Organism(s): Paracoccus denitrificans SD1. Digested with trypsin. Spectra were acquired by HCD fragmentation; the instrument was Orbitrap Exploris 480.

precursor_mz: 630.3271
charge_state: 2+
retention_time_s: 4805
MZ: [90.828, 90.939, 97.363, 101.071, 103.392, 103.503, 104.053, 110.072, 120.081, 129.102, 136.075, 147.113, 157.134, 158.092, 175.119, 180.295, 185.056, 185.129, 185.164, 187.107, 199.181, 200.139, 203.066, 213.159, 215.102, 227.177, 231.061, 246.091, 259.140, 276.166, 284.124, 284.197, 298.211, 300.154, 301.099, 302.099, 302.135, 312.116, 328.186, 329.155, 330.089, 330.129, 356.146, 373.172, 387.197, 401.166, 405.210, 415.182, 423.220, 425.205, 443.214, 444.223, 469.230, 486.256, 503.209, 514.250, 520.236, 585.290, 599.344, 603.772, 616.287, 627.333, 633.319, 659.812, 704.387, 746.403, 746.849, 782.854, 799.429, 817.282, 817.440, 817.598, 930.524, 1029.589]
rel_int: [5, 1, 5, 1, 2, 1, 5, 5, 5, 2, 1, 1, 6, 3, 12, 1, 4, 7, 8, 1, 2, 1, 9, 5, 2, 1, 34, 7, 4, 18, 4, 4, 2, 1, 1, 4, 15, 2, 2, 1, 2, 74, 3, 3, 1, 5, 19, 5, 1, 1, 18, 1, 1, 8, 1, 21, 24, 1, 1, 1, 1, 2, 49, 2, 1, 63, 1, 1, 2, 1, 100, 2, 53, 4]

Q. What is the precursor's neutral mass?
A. Neutral mass = 2 × (m/z − 1.00728) = 1258.640 Da.

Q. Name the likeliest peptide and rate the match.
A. DDVLAILDETR
Confidence: 0.99

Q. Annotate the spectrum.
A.
  157.134 internal LA-CO
  158.092 y1-NH3
  175.119 y1
  185.129 internal LA
  185.164 internal VL-CO
  187.107 internal DV-CO
  199.181 internal IL-CO
  203.066 a2
  213.159 internal VL
  215.102 internal DV
  227.177 internal IL
  231.061 b2
  259.140 y2-NH3
  276.166 y2
  284.197 internal VLA
  298.211 internal LAI
  302.135 a3
  312.116 b3-H2O
  328.186 internal DVL
  330.129 b3
  387.197 y3-H2O
  405.210 y3
  425.205 b4-H2O
  443.214 b4
  486.256 a5
  503.209 y4-NH3
  514.250 b5
  520.236 y4
  616.287 y5-NH3
  627.333 b6
  633.319 y5
  746.403 y6
  799.429 y7-H2O
  817.440 y7
  930.524 y8
  1029.589 y9

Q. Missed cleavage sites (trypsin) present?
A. Zero.

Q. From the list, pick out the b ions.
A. b2, b3, b4, b5 and b6.

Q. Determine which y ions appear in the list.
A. y1, y2, y3, y4, y5, y6, y7, y8 and y9.